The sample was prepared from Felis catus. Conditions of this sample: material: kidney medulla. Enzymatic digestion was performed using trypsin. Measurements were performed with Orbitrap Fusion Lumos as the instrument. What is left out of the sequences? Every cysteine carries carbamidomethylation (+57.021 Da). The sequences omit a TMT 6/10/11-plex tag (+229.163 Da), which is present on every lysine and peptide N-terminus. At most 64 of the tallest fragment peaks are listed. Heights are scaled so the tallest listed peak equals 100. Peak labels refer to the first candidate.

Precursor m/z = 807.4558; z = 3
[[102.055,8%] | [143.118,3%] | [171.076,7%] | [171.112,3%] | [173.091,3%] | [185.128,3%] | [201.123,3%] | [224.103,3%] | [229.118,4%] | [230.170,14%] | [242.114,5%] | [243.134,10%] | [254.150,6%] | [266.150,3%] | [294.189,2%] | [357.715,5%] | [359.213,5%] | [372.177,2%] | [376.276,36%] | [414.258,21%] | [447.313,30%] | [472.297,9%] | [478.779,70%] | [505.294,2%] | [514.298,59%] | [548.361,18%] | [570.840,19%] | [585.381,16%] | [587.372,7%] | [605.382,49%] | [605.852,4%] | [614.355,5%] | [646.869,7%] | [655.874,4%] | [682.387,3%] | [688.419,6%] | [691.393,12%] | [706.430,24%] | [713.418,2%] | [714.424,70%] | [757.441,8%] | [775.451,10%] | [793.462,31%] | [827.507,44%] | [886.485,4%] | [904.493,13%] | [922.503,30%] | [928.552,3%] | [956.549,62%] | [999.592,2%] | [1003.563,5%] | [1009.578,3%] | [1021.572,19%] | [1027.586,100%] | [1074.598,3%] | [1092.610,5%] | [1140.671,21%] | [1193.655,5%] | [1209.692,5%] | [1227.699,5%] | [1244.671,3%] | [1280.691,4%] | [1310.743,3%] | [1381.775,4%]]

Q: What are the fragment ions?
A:
- 102.055: immonium E
- 143.118: AV-28 internal
- 171.112: AV internal
- 173.091: TA internal
- 185.128: AL internal
- 201.123: LS internal
- 229.118: VE internal
- 230.170: intact tag
- 243.134: LE internal
- 294.189: y4-18^2
- 359.213: b1
- 372.177: ELE internal
- 376.276: y1
- 447.313: y2
- 472.297: b2
- 548.361: y3
- 585.381: b3
- 587.372: y4-18
- 605.382: y4
- 688.419: y5-18
- 706.430: y5
- 714.424: b4
- 775.451: y6-18
- 793.462: y6
- 827.507: b5
- 904.493: y7-18
- 922.503: y7
- 928.552: a6
- 956.549: b6
- 999.592: a7
- 1003.563: y8-18
- 1009.578: b7-18
- 1021.572: y8
- 1027.586: b7
- 1074.598: y9-18
- 1092.610: y9
- 1140.671: b8
- 1193.655: y10
- 1209.692: b9-18
- 1227.699: b9
- 1280.691: y11
- 1310.743: b10-18
- 1381.775: b11-18

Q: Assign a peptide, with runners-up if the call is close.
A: ELLELEALSTAVESTGTAK
Posterior probability: 99%

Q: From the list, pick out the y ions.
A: y1, y2, y3, y4, y5, y6, y7, y8, y9, y10 and y11.

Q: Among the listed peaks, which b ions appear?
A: b1, b2, b3, b4, b5, b6, b7, b8 and b9.

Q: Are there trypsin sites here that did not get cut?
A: There are none.